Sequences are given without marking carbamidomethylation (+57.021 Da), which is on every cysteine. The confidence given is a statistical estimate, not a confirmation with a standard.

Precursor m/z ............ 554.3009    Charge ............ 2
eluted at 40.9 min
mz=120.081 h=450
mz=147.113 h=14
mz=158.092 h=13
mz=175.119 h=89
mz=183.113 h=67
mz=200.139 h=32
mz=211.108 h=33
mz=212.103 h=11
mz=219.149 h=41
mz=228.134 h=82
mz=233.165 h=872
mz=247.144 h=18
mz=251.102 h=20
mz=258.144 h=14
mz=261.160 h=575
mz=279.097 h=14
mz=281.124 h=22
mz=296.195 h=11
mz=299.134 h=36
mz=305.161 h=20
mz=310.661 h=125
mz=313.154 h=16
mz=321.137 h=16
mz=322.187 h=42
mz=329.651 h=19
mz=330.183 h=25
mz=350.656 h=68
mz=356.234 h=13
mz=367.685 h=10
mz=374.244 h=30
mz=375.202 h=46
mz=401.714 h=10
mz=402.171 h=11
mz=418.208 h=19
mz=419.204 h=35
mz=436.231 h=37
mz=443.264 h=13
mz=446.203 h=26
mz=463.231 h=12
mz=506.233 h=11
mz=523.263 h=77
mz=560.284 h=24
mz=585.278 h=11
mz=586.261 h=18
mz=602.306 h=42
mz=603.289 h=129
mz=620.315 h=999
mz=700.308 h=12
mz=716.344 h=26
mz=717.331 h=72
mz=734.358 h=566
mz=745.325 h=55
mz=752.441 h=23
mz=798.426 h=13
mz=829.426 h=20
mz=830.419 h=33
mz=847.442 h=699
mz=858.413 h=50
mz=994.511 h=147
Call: IFLNPSNFR (prob. 0.99)
Modifications: none | Calculated monoisotopic mass: 1106.5873 Da
What each peak is: {"120.081": "Imm-F", "158.092": "y1-NH3", "175.119": "y1", "200.139": "int. LN-CO", "212.103": "int. NP", "228.134": "int. LN", "233.165": "a2", "261.160": "b2", "281.124": "int. NPS-H2O", "299.134": "int. NPS", "305.161": "y2-NH3", "310.661": "y5++", "322.187": "y2", "356.234": "b3-H2O", "367.685": "y6++", "374.244": "b3", "375.202": "int. FLN", "419.204": "y3-NH3", "436.231": "y3", "446.203": "int. PSNF", "506.233": "y4-NH3", "523.263": "y4", "602.306": "y5-H2O", "603.289": "y5-NH3", "620.315": "y5", "716.344": "y6-H2O", "717.331": "y6-NH3", "734.358": "y6", "829.426": "y7-H2O", "830.419": "y7-NH3", "847.442": "y7", "994.511": "y8"}

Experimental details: Sample details: run type: standard. The fragments were produced by HCD. Material: synthetic peptides.